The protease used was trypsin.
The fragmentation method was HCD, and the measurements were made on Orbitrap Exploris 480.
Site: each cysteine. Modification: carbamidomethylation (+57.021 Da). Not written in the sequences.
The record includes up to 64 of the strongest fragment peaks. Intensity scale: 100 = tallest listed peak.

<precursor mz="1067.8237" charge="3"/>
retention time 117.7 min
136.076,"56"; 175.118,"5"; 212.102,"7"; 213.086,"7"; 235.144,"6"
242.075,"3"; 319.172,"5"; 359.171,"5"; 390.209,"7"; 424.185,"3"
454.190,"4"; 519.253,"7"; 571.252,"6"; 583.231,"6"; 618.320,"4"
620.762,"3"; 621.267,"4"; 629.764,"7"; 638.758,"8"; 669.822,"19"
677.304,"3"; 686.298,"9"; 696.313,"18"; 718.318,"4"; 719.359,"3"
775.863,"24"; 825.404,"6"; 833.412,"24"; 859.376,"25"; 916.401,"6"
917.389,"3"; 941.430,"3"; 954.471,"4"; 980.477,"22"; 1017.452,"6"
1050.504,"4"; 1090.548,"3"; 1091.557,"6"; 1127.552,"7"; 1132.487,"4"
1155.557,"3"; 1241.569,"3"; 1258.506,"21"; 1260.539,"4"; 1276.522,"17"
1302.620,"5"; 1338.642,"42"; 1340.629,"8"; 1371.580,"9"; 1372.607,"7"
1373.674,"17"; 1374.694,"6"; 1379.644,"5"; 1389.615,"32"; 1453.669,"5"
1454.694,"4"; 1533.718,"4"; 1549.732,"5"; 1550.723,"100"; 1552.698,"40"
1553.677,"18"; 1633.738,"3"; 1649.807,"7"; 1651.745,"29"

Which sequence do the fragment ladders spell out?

In neutral form, the 3+ precursor at m/z 1067.8237 has a mass of 3200.449 Da.

y-ion series, C-terminus onward, starting at 19.018 (water plus a proton):
y1 175.118: +156.100 = R
y3 319.172: +144.054 = a gap consistent with G + S
y4 390.209: +71.037 = A
y5 519.253: +129.044 = E
y6 618.320: +99.067 = V
y7 719.359: +101.039 = T
y? 833.412: +114.053 = maybe N, or G + G
y? 980.477: +147.065 = F
y? 1127.552: +147.075 = F
y? 1338.642: +211.090 = a gap consistent with N + P
y? 1453.669: +115.027 = D
y? 1550.723: +97.054 = P
y? 1649.807: +99.084 = V
Mass difference, last y ion to MH+: 1551.65 = residues left unassigned

We read the b series from the N-terminus, starting from a proton (1.007):
b? 454.190: +453.183 = residues left unassigned
b? 583.231: +129.041 = E
b? 696.313: +113.082 = L/I
b? 859.376: +163.063 = Y
b? 916.401: +57.025 = G
b? 1017.452: +101.051 = T
b? 1132.487: +115.035 = D
b? 1276.522: +144.035 = a gap consistent with G + S
b? 1389.615: +113.093 = L/I
b? 1552.698: +163.083 = Y

That gives <453.183>ELYGTD<144.035>LYVPD<211.090>FF<114.053>TVEA<144.054>R; these steps do not settle the rest. Mass does not tell L from I, so L stands for either.

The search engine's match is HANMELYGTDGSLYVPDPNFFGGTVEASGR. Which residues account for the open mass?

HANM weighs 453.179, for the gap of 453.183.
GS weighs 144.053, for the gap of 144.035.
PN weighs 211.096, for the gap of 211.090.
GG weighs 114.043, for the gap of 114.053.
SG weighs 144.053, for the gap of 144.054.
Its calculated mass is 3200.451 Da, and the precursor gives 3200.449.

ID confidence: 0.99
Interpreted peaks: 1550.723: y_15 | 136.076: imm. Y | 1338.642: y_13 | 1552.698: b_14 | 1389.615: b_13 | 1651.745: b_15 | 859.376: b_7 | 775.863: y_15++ | 833.412: y_9 | 980.477: y_10 | 1258.506: b_12-H2O | 669.822: y_13++ | 696.313: b_6 | 1276.522: b_12 | 1371.580: b_13-H2O | 686.298: b_13-H2O++ | 638.758: b_12++ | 519.253: y_5 | 1372.607: b_13-NH3 | 629.764: b_12-H2O++ | 212.102: internal-PN | 1127.552: y_11 | 213.086: internal-PD | 390.209: y_4 | 1649.807: y_16 | 1017.452: b_9 | 571.252: internal-PDPNF | 825.404: y_16++ | 916.401: b_8 | 583.231: b_5 | 319.172: y_3 | 175.118: y_1 | 359.171: internal-PNF | 1453.669: y_14 | 1132.487: b_10 | 718.318: internal-PDPNFF | 954.471: y_18-H2O++ | 454.190: b_4 | 618.320: y_6 | 1533.718: y_15-NH3 | 1633.738: b_15-H2O | 1241.569: y_12 | 719.359: y_7 | 424.185: internal-PDPN